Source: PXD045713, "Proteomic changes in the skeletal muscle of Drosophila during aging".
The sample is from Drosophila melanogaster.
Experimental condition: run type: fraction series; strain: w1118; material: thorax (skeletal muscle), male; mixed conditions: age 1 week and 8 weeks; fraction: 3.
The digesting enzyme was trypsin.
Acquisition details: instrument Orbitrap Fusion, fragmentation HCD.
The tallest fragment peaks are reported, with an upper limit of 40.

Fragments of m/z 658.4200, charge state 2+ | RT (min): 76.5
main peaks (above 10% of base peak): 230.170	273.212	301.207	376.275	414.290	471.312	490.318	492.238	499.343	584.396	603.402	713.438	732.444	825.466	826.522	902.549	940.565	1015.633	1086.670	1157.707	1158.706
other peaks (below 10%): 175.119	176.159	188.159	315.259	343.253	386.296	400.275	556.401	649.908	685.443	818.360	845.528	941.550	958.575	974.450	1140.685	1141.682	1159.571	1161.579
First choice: [TMT6plex]-ALGLELNK[TMT6plex]
How sure: 99%
Modifications: a TMT 6/10/11-plex tag on the N-terminus and a TMT 6/10/11-plex tag on K8 | Formula: C54[13C]8H108N12[15N]2O16 | Precursor mass error: -1.7 ppm | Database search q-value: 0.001
Peak annotations:
y1: 376.275
y2: 490.318
y3: 603.402
y4: 732.444
y5: 845.528
y6: 902.549
y7: 1015.633
b1: 301.207
b2: 414.290
b3: 471.312
b4: 584.396
b5: 713.438
b6: 826.522
b7: 940.565
a1: 273.212
a2: 386.296
a4: 556.401
a5: 685.443
p-NH3²⁺: 649.908
cleaved tag: 230.170